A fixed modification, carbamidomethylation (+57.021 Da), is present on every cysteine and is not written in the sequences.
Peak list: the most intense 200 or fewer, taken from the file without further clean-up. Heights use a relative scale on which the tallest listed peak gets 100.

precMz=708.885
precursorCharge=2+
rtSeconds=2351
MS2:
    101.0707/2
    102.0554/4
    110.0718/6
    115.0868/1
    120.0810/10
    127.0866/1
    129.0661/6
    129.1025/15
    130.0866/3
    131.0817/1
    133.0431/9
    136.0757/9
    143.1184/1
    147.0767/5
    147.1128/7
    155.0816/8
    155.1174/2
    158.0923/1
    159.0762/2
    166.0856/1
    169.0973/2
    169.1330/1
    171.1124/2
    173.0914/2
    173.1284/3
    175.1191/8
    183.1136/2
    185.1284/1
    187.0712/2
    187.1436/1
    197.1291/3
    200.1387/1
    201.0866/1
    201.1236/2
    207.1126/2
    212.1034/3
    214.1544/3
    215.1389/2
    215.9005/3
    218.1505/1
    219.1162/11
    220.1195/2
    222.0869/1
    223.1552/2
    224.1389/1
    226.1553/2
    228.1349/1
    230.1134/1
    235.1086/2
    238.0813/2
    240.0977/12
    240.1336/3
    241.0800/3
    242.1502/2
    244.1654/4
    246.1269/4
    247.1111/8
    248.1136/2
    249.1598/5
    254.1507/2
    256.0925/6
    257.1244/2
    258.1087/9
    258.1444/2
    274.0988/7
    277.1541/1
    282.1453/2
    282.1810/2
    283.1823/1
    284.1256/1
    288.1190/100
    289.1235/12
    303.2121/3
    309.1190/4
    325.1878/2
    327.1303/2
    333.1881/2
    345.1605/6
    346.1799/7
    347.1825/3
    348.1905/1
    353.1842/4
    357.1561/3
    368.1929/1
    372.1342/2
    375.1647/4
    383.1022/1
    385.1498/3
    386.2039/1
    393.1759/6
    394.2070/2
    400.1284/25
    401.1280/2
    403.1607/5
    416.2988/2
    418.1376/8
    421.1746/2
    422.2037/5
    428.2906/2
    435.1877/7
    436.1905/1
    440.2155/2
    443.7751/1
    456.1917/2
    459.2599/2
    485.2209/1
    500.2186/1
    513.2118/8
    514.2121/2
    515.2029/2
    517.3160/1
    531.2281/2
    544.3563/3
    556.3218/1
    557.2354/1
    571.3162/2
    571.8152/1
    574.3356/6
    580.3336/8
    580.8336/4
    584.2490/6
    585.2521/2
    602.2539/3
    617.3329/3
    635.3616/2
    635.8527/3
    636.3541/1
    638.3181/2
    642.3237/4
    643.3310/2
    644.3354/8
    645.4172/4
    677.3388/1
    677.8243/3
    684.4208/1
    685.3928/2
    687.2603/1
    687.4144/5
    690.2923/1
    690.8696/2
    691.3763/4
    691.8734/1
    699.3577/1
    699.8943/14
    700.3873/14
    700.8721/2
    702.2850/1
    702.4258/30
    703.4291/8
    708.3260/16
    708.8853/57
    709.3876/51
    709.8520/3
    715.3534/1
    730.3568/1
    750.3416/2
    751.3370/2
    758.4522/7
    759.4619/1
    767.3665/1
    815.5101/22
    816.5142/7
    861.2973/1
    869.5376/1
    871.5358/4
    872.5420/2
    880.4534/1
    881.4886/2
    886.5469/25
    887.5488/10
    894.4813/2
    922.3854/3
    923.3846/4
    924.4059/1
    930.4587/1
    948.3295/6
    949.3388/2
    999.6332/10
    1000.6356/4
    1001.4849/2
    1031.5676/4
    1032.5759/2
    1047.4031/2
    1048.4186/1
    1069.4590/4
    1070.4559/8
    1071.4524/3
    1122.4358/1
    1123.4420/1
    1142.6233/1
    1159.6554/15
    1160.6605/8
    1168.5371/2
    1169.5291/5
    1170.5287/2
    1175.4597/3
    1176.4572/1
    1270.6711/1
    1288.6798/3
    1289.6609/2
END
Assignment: EQCLALGTQLRK (confidence 99%)
Formula: C59H105N19O19S
Calculated mass: 1415.7555 Da
Share of listed intensity explained: 42%
Cleavages seen: 9 of 11
From protein: Photosystem I reaction center subunit II (psaD, D1J785)
Organism: Ectocarpus siliculosus
Observed mass: 1415.755 Da
Peak labels: 708.89: precursor^2, 709.39: precursor^2 iso1, 702.43: y6, 886.55: y8, 400.13: b3-H2O, 815.51: y7, 1159.66: y10, 129.10: y1-H2O, 240.10: b2-H2O, 887.55: y8 iso1, 999.63: y9, 258.11: b2, 133.04: immonium C(cam), 513.21: b4-H2O, 418.14: b3, 1160.66: y10 iso1, 580.33: y10^2, 703.43: y6 iso1, 816.51: y7 iso1, 147.11: y1, 584.25: b5-H2O, 345.16: internal-CLA, 1000.64: y9 iso1, 102.06: a1, 580.83: y10^2 iso1, 635.85: y11-NH3^2, 130.09: y1-NH3, 303.21: y2, 602.25: b5, 544.36: y4, 241.08: b2-NH3, 401.13: b3-H2O iso1, 585.25: b5-H2O iso1, 531.23: b4, 685.39: y6-NH3, 416.30: y3, 514.21: b4-H2O iso1, 101.07: immonium Q, 635.36: y11-H2O^2, 242.15: internal-ALG, 1142.62: y10-NH3, 636.35: y11-NH3^2 iso1, 230.11: a2, 684.42: y6-H2O, 1270.67: b11, 443.78: y8^2
Another precursor seems to contribute: M[Oxidation]VVFGDSQSDTGR, 2+, precursor 707.82. Ions: 175.12: y1, 247.11: b2, 333.19: y3, 346.18: b3, 750.34: y7, 922.39: y9, 1069.46: y10

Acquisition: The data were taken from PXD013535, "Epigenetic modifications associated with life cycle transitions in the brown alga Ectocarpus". Sample organism: Ectocarpus siliculosus. Sample details: strain: Ec32; material: histones from isolated nuclei; extract: acid-extracted histones, SDS-PAGE gel band, protease digest. Enzyme: trypsin. Mass spectrometer Q Exactive HF-X, fragmentation HCD.